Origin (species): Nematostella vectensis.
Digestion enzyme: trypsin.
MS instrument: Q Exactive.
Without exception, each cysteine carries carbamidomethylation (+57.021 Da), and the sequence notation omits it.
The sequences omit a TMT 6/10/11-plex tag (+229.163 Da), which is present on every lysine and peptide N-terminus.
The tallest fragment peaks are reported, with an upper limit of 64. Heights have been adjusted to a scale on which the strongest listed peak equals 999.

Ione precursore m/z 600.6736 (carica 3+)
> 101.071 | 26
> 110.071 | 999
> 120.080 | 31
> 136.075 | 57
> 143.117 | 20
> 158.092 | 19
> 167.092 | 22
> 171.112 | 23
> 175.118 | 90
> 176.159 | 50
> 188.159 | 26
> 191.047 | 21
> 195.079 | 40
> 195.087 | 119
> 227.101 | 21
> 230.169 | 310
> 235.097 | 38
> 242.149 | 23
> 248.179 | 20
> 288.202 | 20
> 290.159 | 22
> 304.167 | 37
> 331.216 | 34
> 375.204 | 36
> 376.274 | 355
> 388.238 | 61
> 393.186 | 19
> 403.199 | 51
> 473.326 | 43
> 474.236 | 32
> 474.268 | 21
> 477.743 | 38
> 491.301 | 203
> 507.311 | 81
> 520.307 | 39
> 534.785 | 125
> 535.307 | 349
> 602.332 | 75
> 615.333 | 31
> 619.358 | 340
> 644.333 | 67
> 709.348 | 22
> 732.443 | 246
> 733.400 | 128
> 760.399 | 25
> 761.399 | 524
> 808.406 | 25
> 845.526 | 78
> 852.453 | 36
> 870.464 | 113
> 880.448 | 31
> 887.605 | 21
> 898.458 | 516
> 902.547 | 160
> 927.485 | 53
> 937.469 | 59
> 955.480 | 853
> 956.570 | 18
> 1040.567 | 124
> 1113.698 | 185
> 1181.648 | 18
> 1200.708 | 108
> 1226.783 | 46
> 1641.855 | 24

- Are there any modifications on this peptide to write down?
  No modification to report.

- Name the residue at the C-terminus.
  Lysine (K)

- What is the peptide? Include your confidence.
  TGFPEHGLIQDK (confidence 99%)

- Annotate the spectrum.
  101.071 [Imm-Q] | 110.071 [Imm-H] | 120.080 [Imm-F] | 143.117 [internal-GL-CO] | 167.092 [internal-HG-CO] | 171.112 [internal-GL] | 195.087 [internal-HG] | 227.101 [internal-PE] | 230.169 [tag ion] | 242.149 [internal-IQ] | 331.216 [b1] | 376.274 [y1] | 388.238 [b2] | 491.301 [y2] | 507.311 [a3] | 520.307 [y7++] | 534.785 [b8++] | 535.307 [b3] | 602.332 [y3-NH3] | 619.358 [y3] | 732.443 [y4] | 733.400 [a5] | 761.399 [b5] | 845.526 [y5] | 870.464 [a6] | 880.448 [b6-H2O] | 898.458 [b6] | 902.547 [y6] | 927.485 [a7] | 937.469 [b7-H2O] | 955.480 [b7] | 1181.648 [b9]

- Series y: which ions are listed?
  y1, y2, y3, y4, y5, y6 and y7.

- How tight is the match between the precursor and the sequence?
  Computed m/z 600.6734, giving +0.4 ppm error.